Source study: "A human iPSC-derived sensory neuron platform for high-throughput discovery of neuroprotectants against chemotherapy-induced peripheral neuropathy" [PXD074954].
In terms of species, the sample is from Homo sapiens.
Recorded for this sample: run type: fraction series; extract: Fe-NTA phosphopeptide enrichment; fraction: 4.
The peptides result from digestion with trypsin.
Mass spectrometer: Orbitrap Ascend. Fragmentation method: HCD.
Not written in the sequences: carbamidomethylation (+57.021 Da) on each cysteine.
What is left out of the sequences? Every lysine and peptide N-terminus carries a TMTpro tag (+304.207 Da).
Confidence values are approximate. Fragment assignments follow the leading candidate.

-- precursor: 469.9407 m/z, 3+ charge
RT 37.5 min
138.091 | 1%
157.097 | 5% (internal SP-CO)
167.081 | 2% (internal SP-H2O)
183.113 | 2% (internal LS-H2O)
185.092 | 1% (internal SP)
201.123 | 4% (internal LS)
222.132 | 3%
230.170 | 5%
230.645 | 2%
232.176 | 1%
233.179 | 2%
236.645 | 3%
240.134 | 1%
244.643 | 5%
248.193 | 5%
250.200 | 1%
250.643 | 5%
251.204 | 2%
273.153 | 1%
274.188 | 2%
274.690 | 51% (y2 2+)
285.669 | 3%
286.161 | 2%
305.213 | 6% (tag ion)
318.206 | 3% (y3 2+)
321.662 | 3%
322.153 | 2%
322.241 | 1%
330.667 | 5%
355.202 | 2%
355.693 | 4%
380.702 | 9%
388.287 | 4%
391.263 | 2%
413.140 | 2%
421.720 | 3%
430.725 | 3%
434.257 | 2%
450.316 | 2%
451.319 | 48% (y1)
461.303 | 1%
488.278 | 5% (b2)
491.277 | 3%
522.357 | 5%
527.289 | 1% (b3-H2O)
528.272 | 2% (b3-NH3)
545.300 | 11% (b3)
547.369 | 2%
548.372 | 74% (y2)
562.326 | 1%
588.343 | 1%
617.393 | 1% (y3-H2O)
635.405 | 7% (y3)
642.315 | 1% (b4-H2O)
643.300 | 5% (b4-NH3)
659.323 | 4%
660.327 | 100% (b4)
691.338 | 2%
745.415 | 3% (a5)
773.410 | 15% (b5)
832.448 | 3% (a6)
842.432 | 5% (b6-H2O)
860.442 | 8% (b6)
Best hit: S[-18.0106]NGDLSPK, highly likely
Mods: dehydration on S1
Formula: C49[13C]14H104N12[15N]4O19
Calculated mass: 1406.8015 Da
Intensity explained: 77%
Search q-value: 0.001
Taxon: Homo sapiens
Precursor neutral mass: 1406.800 Da